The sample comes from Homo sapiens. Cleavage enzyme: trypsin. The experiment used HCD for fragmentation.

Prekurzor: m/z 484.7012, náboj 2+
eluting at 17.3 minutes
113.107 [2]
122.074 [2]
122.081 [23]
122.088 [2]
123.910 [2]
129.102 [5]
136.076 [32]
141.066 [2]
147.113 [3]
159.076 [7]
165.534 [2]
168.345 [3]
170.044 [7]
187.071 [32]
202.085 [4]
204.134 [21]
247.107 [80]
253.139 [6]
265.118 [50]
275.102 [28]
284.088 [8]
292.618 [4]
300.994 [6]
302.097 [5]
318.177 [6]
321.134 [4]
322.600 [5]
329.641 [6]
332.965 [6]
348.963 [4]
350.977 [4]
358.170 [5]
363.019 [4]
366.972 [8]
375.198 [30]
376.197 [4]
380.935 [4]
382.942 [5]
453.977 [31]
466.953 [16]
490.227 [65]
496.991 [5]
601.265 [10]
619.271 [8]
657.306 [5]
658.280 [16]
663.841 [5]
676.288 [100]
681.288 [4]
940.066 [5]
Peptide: EYGEDGNGK
Probability: 99%
Modified residues: none; Calculated mass: 967.3883 Da; Share of listed intensity explained: 61%; Protein: Carnosine N-methyltransferase (CARNMT1, Q8N4J0); Taxon: Homo sapiens; Observed mass: 967.388 Da; Residues the ladder does not order: E1-Y2
Fragment matches:
129.102 → y1-H2O
136.076 → imm Y
147.113 → y1
159.076 → internal GE-CO
187.071 → internal GE
204.134 → y2
265.118 → a2
275.102 → b2-H2O
284.088 → internal GED-H2O
302.097 → internal GED
318.177 → y3
329.641 → y7-H2O++
358.170 → y4-NH3
375.198 → y4
490.227 → y5
619.271 → y6
658.280 → y7-H2O
676.288 → y7